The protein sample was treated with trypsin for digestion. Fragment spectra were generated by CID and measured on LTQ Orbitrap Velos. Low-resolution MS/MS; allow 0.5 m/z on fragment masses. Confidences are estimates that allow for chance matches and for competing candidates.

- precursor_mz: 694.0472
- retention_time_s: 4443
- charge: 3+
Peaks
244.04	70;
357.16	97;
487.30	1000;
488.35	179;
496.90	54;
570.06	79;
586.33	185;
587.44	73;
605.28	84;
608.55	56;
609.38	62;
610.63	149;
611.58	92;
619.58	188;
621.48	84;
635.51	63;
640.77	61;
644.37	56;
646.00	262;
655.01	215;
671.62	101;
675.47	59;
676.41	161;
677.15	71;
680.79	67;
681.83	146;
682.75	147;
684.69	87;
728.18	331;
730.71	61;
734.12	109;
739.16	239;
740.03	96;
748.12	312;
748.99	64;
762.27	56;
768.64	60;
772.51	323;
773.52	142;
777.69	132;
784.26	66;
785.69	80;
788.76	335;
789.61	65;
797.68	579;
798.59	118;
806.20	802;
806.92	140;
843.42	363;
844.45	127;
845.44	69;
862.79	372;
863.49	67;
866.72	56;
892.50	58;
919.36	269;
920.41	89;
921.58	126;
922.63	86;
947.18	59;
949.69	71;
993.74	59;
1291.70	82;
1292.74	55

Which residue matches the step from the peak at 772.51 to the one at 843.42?
Peak-to-peak difference 70.91; matches alanine (A), residue mass 71.04.

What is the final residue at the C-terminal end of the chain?
R, that is, arginine.

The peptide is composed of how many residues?
Length: 19 residues.

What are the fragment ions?
y5 = 487.30 | y6 +V = 586.33 | y7 +W = 772.51 | y8 +A = 843.42 | y12^2 = 671.62 | y13^2 +I = 728.18 | y14^2 +V = 777.69 | y15^2 +G = 806.20 | y16^2 +L = 862.79 | y17^2 +L = 919.36 | b3 +QDL = 357.16 | b10^2 = 570.06 | b11^2 +V = 619.58 | b12^2 +A = 655.01 | b13^2 +W = 748.12 | b14^2 +V = 797.68 | b6-17 = 609.38 | b9-18^2 = 496.90 | b12-17 = 1291.70 | y5 isotope = 488.35 | y6 isotope = 587.44 | y7 isotope = 773.52 | y8 isotope = 844.45 | b12-17 isotope = 1292.74

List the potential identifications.
QDLLGVIRDQVAWVPASGR
Confidence: firm, 99%
Runners-up: none

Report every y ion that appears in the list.
y5, y6, y7, y8, y12, y13, y14, y15, y16 and y17.

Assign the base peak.
The m/z 487.30 peak is y5, meaning the last 5 residues (PASGR), charge 1+.